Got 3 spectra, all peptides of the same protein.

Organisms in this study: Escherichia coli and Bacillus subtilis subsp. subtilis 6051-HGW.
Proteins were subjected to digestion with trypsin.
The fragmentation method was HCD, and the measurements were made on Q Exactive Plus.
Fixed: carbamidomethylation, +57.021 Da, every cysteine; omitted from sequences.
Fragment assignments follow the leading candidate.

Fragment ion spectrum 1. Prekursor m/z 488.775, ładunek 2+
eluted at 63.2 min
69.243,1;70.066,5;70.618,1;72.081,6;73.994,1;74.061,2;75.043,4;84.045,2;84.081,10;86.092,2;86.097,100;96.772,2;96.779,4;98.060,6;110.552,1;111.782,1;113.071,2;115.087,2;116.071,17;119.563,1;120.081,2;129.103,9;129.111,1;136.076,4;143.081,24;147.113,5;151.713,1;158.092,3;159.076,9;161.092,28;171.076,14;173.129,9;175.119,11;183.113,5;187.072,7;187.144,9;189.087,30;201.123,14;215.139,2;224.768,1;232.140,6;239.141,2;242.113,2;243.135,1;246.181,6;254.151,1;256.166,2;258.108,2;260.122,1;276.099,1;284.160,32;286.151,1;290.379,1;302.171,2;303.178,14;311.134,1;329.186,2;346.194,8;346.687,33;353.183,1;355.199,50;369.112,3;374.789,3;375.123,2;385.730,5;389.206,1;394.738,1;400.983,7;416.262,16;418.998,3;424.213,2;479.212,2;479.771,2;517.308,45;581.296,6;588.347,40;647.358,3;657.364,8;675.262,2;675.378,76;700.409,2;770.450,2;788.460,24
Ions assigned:
y1 175.119
y2 232.140
y3 303.178
y4 416.262
y5 517.308
y6 588.347
y7 675.378
y8 788.460
y8(2+) 394.738
b2 189.087
b3 302.171
b4 389.206
y1-17 158.092
y3-17 286.151
y7-18 657.364
y7-18(2+) 329.186
y8-18 770.450
y8-18(2+) 385.730
b2-18 171.076
b3-18 284.160
a2 161.092
parent-18(2+) 479.771
internal-SA 159.076
internal-LS-28 173.129
internal-LS-18 183.113
internal-TL-28 187.144
internal-LS 201.123
internal-TL 215.139
internal-SAT-18 242.113
internal-SAT 260.122
imm. T 74.061
imm. L/I 86.097
Top hit: STLSATLAGR - 99%

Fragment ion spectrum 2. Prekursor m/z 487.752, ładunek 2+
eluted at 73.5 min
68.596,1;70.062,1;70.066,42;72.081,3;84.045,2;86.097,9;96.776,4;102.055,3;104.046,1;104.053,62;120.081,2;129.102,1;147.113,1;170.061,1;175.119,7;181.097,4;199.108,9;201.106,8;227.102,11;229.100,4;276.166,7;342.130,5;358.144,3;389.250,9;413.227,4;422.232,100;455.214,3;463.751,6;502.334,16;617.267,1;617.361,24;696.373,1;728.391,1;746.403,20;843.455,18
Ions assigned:
y1 175.119
y2 276.166
y3 389.250
y4 502.334
y5 617.361
y6 746.403
y7 843.455
y7(2+) 422.232
b2 229.100
b3 358.144
y6-18 728.391
y7-18(2+) 413.227
a2 201.106
internal-PE-28 199.108
internal-PE 227.102
internal-PED 342.130
internal-PEDL 455.214
imm. P 70.066
imm. E-18 84.045
imm. L/I 86.097
imm. E 102.055
imm. M 104.053
Top hit: MPEDLLTR - 99%

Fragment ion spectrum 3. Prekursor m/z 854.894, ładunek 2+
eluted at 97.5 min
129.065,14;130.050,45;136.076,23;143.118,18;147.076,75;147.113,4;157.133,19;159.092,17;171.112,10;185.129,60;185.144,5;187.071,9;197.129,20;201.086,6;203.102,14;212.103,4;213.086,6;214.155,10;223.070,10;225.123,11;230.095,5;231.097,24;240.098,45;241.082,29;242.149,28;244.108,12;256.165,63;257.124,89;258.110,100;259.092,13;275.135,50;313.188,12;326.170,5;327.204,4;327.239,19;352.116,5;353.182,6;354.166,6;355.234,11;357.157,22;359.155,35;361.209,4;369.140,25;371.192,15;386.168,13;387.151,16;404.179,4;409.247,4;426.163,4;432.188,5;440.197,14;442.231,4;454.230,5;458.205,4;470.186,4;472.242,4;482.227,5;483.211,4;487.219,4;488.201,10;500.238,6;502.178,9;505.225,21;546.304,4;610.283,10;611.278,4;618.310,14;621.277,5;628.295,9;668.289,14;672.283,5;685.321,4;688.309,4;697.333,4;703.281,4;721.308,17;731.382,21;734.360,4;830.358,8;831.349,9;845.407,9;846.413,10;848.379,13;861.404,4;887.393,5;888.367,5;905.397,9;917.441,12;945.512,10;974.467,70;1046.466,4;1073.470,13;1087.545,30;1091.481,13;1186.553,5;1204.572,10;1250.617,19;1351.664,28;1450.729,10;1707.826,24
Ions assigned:
y1 147.076
y2 275.135
y3 404.179
y4 505.225
y5 618.310
y7 861.404
b2 242.149
b3 371.192
b4 500.238
b5 628.295
b6 685.321
b7 848.379
b8 905.397
b9 1091.481
b10 1204.572
y1-18 129.065
y1-17 130.050
y2-18 257.124
y2-17 258.110
y3-18 386.168
y3-17 387.151
y4-18 487.219
y4-17 488.201
b2-17 225.123
b3-18 353.182
b3-17 354.166
b4-18 482.227
b4-17 483.211
b5-18 610.283
b5-17 611.278
b6-17 668.289
b7-18 830.358
b7-17 831.349
b8-18 887.393
b8-17 888.367
b9-18 1073.470
b10-18 1186.553
a2 214.155
a4 472.242
internal-TEQ 359.155
imm. Y 136.076
imm. W 159.092
Top hit: QLEEQGYGWLTEQQ - 99%
Likely co-fragmented peptide: IAAVAEDGEPCVTYIGADGAGHYVK/3 at m/z 855.07, with y1 147.113, b2 185.129, b3 256.165, b4 355.234, y3 409.247, y4 546.304, y7 731.382, y8 846.413, y10 974.467, y12 1250.617, y13 1351.664, y14 1450.729, y16 1707.826

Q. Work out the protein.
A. Probable ATP-dependent transporter SufC (sufC, P77499, Escherichia coli).

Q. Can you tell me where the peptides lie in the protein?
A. STLSATLAGR (41-50), MPEDLLTR (133-140), QLEEQGYGWLTEQQ (235-248).

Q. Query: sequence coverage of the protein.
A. 13%, that is 32 of 248 residues.